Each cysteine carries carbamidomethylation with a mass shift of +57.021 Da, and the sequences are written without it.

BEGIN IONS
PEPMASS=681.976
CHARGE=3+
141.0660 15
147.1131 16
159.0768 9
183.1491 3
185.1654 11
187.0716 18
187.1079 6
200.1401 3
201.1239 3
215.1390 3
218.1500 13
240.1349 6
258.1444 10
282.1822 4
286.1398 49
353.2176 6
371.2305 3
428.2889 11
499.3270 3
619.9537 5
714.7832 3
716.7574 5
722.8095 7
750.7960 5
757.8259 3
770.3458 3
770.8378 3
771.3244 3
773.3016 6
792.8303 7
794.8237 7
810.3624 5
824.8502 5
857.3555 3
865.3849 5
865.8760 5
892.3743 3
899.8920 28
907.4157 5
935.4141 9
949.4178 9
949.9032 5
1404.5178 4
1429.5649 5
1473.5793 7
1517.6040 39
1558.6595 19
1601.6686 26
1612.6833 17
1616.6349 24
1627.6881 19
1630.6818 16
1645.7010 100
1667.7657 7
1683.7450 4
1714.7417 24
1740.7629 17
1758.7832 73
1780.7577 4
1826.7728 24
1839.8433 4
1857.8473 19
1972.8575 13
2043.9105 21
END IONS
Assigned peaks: -
Peptide: not identified

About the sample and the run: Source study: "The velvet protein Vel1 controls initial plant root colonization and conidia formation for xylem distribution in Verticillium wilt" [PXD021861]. The biological source of the sample is Verticillium dahliae JR2. Recorded for this sample: strain: JR2; material: mycelium; medium: potato dextrose medium; time: 72 h growth; extract: GFP-Trap affinity pull-down. The sample was digested using trypsin. Source instrument: Q Exactive HF. Peaks come from MaxQuant's processed lists, in which most multiply charged fragments are given as 1+.